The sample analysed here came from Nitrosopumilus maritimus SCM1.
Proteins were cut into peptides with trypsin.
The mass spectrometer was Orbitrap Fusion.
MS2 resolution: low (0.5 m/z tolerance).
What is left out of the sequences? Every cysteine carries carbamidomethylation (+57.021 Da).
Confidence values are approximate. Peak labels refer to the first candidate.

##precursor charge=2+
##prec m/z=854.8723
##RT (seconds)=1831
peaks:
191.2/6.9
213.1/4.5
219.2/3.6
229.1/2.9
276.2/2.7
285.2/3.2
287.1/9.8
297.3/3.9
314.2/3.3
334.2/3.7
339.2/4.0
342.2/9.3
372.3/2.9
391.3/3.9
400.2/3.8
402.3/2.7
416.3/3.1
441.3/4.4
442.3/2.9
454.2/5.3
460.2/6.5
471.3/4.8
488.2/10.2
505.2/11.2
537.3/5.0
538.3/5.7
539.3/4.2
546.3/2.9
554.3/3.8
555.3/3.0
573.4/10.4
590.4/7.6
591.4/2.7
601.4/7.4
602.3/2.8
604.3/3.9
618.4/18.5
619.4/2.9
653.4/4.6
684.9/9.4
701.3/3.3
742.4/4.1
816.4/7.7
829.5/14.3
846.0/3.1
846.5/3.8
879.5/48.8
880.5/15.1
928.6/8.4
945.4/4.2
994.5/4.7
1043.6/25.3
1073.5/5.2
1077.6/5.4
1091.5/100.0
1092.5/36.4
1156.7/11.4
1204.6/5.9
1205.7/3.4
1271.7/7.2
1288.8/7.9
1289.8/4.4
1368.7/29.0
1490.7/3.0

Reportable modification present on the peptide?
No reportable modification.

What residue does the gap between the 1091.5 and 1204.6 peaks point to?
Here the gap is 113.1, a match for leucine or isoleucine (L/I) with its residue mass of 113.1.

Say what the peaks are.
276.2 (y(2)) | 538.3 (y(4)) | 653.4 (y(5)) | 879.5 (y(7)) | 994.5 (y(8)) | 1091.5 (y(9)) | 546.3 (y(9) 2+) | 1204.6 (y(10)) | 1490.7 (y(13)) | 219.2 (b(2)) | 334.2 (b(3)) | 505.2 (b(5)) | 618.4 (b(6)) | 1073.5 (y(9)-H2O) | 488.2 (b(5)-NH3) | 601.4 (b(6)-NH3) | 191.2 (a(2)) | 590.4 (a(6)) | 846.0 (prec-H2O 2+) | 602.3 (b(6)-NH3 isotope) | 619.4 (b(6) isotope) | 880.5 (y(7) isotope) | 1092.5 (y(9) isotope) | 1205.7 (y(10) isotope)

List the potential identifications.
AFDGNIPDPEDFDEK
Assignment confidence: confident, 99%

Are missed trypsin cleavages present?
Zero missed sites.

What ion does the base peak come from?
For m/z 1091.5, the assignment is y(9): the last 9 residues (PDPEDFDEK), charge 1+.

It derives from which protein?
Methionine--tRNA ligase (metG, A9A2E8), residues 399 to 413.